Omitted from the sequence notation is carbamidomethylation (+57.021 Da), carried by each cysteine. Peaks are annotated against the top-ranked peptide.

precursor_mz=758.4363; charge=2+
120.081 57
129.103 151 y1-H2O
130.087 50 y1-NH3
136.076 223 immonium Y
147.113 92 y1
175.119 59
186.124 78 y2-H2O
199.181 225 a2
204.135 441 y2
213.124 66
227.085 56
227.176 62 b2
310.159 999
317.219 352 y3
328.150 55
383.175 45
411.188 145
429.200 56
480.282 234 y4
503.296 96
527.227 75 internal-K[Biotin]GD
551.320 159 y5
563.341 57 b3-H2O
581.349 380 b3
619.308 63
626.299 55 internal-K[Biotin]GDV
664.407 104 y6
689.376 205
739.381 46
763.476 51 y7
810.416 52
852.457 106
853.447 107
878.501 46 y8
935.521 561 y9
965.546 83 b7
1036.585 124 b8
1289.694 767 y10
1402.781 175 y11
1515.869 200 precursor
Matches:
1) LLK[Biotin]GDVLAYLGK [strong]
Modifications: biotinylation on K3 | Chemical formula: C71H118N16O18S | Share of listed intensity explained: 68% | Source protein: Uncharacterized protein (SMACR_00137, A0A8S8ZMI0) | Residues: 140-151 | Protein's organism: Sordaria macrospora | Measured neutral mass: 1514.858 Da

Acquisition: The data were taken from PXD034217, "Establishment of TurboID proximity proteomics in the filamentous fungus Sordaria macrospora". Sample source (organism): Sordaria macrospora. The sample: material: mycelium; medium: Sordaria Westergaard's medium with 50 nM biotin and 40 mg/L arginine; time: 4 days growth; treatment: biotin boost 10 µM, 30 min; extract: biotin affinity purification (Strep-Tactin). Peptides were produced with trypsin as the protease. Analysis was carried out on Q Exactive HF. Peaks come from MaxQuant's processed lists, in which most multiply charged fragments are given as 1+.